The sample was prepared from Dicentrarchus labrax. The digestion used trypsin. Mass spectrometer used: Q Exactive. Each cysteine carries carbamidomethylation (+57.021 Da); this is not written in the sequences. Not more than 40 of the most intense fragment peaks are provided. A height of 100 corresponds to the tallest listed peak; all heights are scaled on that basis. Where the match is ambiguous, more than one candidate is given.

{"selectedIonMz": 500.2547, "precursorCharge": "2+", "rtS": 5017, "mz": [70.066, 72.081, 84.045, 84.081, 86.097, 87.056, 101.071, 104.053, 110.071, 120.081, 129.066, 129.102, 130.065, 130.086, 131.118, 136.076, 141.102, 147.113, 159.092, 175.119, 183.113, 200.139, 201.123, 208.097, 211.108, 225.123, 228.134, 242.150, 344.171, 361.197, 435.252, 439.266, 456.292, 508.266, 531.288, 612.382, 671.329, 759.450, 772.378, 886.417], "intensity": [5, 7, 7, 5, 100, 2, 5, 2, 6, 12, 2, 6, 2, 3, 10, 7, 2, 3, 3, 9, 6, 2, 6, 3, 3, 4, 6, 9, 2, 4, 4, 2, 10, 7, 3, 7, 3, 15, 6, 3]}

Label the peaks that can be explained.
175.12 [y1], 361.20 [y2], 508.27 [y3], 671.33 [y4], 772.38 [y5], 886.42 [y6], 228.13 [b2], 344.17 [y2-NH3], 211.11 [b2-NH3], 200.14 [a2], 86.10 [L/I immonium], 87.06 [N immonium], 120.08 [F immonium], 136.08 [Y immonium], 159.09 [W immonium]

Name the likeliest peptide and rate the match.
INTYFWR
Probability: 99%
Alternatives: none

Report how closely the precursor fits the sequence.
The computed m/z is 500.2560; the error is therefore -2.6 ppm.

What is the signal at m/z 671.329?
The signal at m/z 671.329 is annotated y4: the last 4 residues (YFWR), charge 1+.

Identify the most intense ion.
Peak m/z 86.097 -> L/I immonium: the immonium ion of leucine or isoleucine.